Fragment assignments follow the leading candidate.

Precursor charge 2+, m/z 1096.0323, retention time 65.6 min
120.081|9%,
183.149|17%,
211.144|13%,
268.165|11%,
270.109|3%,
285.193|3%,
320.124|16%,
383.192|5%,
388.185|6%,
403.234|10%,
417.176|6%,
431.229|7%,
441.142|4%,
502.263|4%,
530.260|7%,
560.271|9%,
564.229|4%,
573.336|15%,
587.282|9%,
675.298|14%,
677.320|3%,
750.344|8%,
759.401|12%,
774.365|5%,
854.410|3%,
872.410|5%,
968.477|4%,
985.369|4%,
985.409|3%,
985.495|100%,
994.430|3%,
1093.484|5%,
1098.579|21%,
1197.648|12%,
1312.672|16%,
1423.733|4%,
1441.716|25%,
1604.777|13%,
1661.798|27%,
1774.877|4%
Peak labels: 573.336: y5, 759.401: y7, 985.495: y9, 1098.579: y10, 1197.648: y11, 1312.672: y12, 1441.716: y13, 1604.777: y14, 1661.798: y15, 1774.877: y16, 320.124: b3, 417.176: b4, 530.260: b5, 587.282: b6, 750.344: b7, 1093.484: b10, 968.477: y9-NH3, 502.263: a5, 183.149: int(PL-CO), 211.144: int(PL), 268.165: int(PLG), 270.109: int(GDP), 383.192: int(GDPL), 431.229: int(PLGY), 560.271: int(PLGYE), 675.298: int(PLGYED), 120.081: imm(F)
Putative peptide: FGDPLGYEDVIPEADREGVI
Match probability: 0.99
Mods: none | Elemental formula: C98H147N23O34 | Error: +0.9 ppm | Share of listed intensity explained: 87% | Cleavages seen: 11 of 19 | Organism: Homo sapiens | Precursor neutral mass: 2190.050 Da | Residues whose order the peaks leave open: F1-D3, P12-E13, A14-D15, R16-I20

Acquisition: The biological source of the sample is Homo sapiens. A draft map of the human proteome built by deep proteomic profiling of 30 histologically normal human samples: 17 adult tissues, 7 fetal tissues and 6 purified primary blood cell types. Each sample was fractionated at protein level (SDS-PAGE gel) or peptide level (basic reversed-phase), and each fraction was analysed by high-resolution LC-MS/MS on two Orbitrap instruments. Recorded for this sample: clinical group: histologically normal; time: adult; material: monocytes; extract: basic reversed-phase peptide fractionation; method: basic reversed-phase fractionation, LTQ Orbitrap Elite; fraction: 17. Fragmented using HCD.